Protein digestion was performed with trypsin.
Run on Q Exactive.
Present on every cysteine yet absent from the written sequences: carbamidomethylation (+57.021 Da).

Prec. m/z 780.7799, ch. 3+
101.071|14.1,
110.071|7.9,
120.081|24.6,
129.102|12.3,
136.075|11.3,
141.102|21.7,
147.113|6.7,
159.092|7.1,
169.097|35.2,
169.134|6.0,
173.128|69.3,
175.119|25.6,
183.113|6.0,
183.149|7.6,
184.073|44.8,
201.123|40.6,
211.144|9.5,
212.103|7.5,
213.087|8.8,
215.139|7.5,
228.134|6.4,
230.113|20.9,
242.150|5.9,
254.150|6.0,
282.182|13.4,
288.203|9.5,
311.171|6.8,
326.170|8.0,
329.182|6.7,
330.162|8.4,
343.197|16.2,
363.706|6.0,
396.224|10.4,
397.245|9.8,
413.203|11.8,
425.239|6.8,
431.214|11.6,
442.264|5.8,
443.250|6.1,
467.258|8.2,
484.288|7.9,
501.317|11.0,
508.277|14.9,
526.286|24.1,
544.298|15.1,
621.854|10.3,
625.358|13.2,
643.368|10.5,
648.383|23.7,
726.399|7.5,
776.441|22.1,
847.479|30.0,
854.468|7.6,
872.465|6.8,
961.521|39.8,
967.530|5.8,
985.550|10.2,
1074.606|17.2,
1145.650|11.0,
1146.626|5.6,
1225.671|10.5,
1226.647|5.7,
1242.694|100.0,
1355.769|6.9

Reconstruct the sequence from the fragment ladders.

With a charge of 3+, the precursor at m/z 780.7799 amounts to 2339.318 Da as a neutral molecule.

y ions in order from the C-terminus, measured from water plus a proton (19.018):
y1 175.119: +156.101 = R
y2 288.203: +113.084 = L/I
y4 501.317: +213.114 = a gap that could be G + R, or N + V
y5 648.383: +147.066 = F
y6 776.441: +128.058 = Q
y7 847.479: +71.038 = A
y8 961.521: +114.042 = N
y9 1074.606: +113.085 = L/I
y10 1145.650: +71.044 = A
y11 1242.694: +97.044 = P
y12 1355.769: +113.075 = L/I
Between the last y ion and the whole peptide (MH+): 984.56 = a stretch that the mass alone does not identify

Starting from a proton (1.007), the b series reads from the N-terminus:
b2 201.123: +200.116 = a gap that could be L/I + S, or T + V
b3 330.162: +129.039 = E
b4 431.214: +101.052 = T
b5 544.298: +113.084 = L/I
b6 643.368: +99.070 = V
b8 872.465: +229.097 = a gap that could be Q + T
b9 985.550: +113.085 = L/I

These steps get as far as <gap 200.116>ETLV<gap 229.097>LLPALNAQF<gap 213.114>LR, leaving the gaps open. L stands for leucine or isoleucine, which have the same mass.

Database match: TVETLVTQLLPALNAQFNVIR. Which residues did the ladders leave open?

TV weighs 200.116, for the gap of 200.116.
TQ weighs 229.106, for the gap of 229.097.
NV weighs 213.111, for the gap of 213.114.
The peptide's calculated mass is 2339.321 Da.

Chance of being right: 0.99
Explained peaks:
m/z 101.071: imm. Q
m/z 120.081: imm. F
m/z 141.102: internal-PA-CO
m/z 169.097: internal-PA
m/z 173.128: a2+
m/z 175.119: y1+
m/z 183.113: b2-H2O+
m/z 183.149: internal-LP-CO
m/z 201.123: b2+
m/z 211.144: internal-LP
m/z 212.103: internal-TQ-H2O
m/z 215.139: internal-TL
m/z 228.134: internal-LN
m/z 230.113: internal-TQ
m/z 242.150: internal-QL
m/z 282.182: internal-LPA
m/z 288.203: y2+
m/z 311.171: internal-VTQ-H2O
m/z 329.182: internal-VTQ
m/z 330.162: b3+
m/z 343.197: internal-TQL
m/z 396.224: internal-PALN
m/z 413.203: b4-H2O+
m/z 431.214: b4+
m/z 442.264: internal-LVTQ
m/z 443.250: internal-VETL
m/z 467.258: internal-PALNA
m/z 484.288: y4-NH3+
m/z 501.317: y4+
m/z 526.286: b5-H2O+
m/z 544.298: b5+
m/z 621.854: y11++
m/z 625.358: b6-H2O+
m/z 643.368: b6+
m/z 648.383: y5+
m/z 726.399: b7-H2O+
m/z 776.441: y6+
m/z 847.479: y7+
m/z 854.468: b8-H2O+
m/z 872.465: b8+
m/z 961.521: y8+
m/z 985.550: b9+
m/z 1074.606: y9+
m/z 1145.650: y10+
m/z 1225.671: y11-NH3+
m/z 1242.694: y11+
m/z 1355.769: y12+